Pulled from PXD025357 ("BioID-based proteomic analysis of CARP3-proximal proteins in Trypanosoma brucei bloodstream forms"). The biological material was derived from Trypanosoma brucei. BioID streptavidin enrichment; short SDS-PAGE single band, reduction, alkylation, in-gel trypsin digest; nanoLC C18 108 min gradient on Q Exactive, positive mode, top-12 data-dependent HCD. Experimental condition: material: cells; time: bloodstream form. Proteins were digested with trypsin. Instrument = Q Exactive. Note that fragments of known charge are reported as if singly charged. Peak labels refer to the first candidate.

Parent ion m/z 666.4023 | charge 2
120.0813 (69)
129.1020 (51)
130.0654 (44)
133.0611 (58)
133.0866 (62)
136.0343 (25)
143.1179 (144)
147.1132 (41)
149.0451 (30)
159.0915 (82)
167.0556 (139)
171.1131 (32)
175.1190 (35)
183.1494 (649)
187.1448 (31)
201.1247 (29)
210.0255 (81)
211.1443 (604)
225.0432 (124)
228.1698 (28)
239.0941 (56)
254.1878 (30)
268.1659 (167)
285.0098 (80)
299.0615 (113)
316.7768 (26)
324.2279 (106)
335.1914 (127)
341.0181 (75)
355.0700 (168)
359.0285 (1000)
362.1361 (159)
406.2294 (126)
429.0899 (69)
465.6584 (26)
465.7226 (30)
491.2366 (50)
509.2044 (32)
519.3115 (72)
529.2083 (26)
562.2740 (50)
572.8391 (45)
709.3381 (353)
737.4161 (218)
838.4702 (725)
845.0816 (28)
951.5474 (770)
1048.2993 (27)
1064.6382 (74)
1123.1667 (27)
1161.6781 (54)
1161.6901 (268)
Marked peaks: y1 +K 147.1132; y3 +ST 335.1914; y4 +A 406.2294; y5 +L 519.3115; y7 +AF 737.4161; y8 +T 838.4702; y9 +L 951.5474; y10 +L 1064.6382; y11 +P 1161.6901; b2 +GL 171.1131; b3 +P 268.1659; y1-H2O 129.1020; y11-NH3++ 572.8391; a2 143.1179; LPL internal 324.2279; imm(F) 120.0813
Assignment: GLPLLTAFLASTK
Est. probability: 0.99
Formula: C63H106N14O17
Calculated monoisotopic mass: 1330.7860 Da
Share of listed intensity explained: 40%
Bonds covered: 9 of 12
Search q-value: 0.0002
From protein: Uncharacterized protein (Tb07.22O10.180, Q57XQ0)
Measured neutral mass: 1330.790 Da
Stretches of unproven order: G1-L2, A7-F8, S11-T12